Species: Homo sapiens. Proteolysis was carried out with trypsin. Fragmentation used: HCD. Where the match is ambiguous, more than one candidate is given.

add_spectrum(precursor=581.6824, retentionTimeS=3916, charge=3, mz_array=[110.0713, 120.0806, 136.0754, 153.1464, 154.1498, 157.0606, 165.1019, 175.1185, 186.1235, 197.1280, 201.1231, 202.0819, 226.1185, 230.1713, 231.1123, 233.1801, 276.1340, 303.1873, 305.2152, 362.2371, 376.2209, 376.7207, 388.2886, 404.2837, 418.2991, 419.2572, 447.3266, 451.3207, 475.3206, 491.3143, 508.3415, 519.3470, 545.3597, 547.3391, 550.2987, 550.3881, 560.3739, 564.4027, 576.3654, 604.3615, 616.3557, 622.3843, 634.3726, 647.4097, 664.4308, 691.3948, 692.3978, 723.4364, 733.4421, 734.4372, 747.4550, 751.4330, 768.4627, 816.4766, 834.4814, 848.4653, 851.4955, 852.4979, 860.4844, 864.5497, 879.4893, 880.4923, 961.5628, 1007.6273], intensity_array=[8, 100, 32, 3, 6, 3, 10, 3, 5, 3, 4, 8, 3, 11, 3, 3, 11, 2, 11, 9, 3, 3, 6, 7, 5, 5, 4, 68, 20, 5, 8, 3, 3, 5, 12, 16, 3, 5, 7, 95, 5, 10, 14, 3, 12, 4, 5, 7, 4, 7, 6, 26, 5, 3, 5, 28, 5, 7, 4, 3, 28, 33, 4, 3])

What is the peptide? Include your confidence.
#1 [TMTpro]-GLEFQISNVK[TMTpro] | 99%

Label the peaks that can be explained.
mz,ion
451.3207,y1
550.3881,y2
664.4308,y3
864.5497,y5
362.2371,b1
475.3206,b2
604.3615,b3
751.4330,b4
879.4893,b5
647.4097,y3-NH3
734.4372,y4-NH3
447.3266,a2
576.3654,a3
723.4364,a4
851.4955,a5
201.1231,internal IS
202.0819,internal SN
276.1340,internal FQ
120.0806,immonium F
305.2152,intact tag

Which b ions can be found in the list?
b1, b2, b3, b4 and b5.

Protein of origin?
Nuclear valosin-containing protein-like (NVL, O15381), residues 254 to 263.

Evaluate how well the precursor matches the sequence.
Referenced to the computed m/z of 581.6814, the error is +1.7 ppm.

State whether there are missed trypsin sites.
No missed sites.